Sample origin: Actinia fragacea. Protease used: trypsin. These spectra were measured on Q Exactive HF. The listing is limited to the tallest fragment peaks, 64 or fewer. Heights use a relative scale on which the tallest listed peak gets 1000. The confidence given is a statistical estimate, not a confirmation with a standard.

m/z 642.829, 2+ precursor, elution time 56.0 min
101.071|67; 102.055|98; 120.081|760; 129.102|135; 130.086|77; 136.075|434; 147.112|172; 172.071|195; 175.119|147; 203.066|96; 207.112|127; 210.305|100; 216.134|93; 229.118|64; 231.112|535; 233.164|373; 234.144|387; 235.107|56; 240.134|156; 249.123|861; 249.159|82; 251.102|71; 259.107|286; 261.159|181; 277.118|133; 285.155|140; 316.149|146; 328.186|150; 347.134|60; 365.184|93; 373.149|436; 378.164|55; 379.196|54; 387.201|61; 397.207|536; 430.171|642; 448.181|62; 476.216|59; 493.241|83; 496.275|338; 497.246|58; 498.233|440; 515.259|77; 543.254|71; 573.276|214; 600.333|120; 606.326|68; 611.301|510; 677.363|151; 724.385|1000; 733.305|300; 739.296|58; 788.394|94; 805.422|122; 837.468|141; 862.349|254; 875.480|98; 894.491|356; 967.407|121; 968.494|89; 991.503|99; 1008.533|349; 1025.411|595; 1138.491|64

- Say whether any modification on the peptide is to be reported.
  No modifications to list.

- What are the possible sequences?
  EFNGIIDVYSK
Probability correct: 0.99

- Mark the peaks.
  724.39 is y6; 249.12 is a2; 120.08 is immonium F; 430.17 is b4-H2O; 397.21 is y3; 611.30 is y5; 373.15 is b3-H2O; 136.08 is immonium Y; 234.14 is y2; 894.49 is y8; 1008.53 is y9; 496.28 is y4; 259.11 is b2-H2O; 172.07 is int(NG); 147.11 is y1; 328.19 is int(IDV); 837.47 is y7; 285.16 is int(NGI); 129.10 is y1-H2O; 277.12 is b2; 991.50 is y9-NH3; 102.06 is a1; 216.13 is y2-H2O; 130.09 is y1-NH3; 543.25 is b5-H2O; 251.10 is int(YS); 229.12 is int(ID); 448.18 is b4; 378.16 is int(DVY); 379.20 is y3-H2O

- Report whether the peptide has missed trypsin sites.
  None.

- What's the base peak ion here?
  That's y6 at m/z 724.385, in other words the last 6 residues (IDVYSK), charge 1+.

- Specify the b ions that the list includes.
  b2 and b4.

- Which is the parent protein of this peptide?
  ADP/ATP translocase (LOC116300298, A0A6P8I8U9, Actinia tenebrosa), residues 94 to 104.